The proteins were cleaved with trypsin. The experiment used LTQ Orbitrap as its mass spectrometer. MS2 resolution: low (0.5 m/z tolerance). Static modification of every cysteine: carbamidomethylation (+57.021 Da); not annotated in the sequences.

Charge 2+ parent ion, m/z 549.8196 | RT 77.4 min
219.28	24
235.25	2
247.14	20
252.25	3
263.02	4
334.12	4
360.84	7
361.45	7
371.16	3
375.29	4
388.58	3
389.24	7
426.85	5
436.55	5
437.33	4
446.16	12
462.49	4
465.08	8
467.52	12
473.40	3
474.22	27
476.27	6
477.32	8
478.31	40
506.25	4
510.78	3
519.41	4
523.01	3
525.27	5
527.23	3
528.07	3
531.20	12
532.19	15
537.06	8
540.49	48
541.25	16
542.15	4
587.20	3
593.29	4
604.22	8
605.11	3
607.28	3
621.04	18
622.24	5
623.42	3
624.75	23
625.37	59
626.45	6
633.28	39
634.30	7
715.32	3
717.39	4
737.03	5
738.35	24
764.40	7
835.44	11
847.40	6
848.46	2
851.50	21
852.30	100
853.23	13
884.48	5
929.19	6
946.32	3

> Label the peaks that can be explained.
219.28: a2
247.14: b2
252.25: y2
446.16: a4
474.22: b4
478.31: y4
540.49: precursor-H2O^2
604.22: b5-NH3
605.11: b5-NH3 iso1
607.28: y5-H2O
621.04: b5
625.37: y5
626.45: y5 iso1
738.35: y6
835.44: y7-NH3
847.40: b7
848.46: b7 iso1
852.30: y7
853.23: y7 iso1
946.32: b8

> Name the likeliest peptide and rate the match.
FVNLFPEVK(+6.02) (99%)

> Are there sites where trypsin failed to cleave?
No site was missed.

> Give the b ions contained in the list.
b2, b4, b5, b7 and b8.

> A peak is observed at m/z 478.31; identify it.
For m/z 478.31, the assignment is y4: the last 4 residues (PEVK), charge 1+.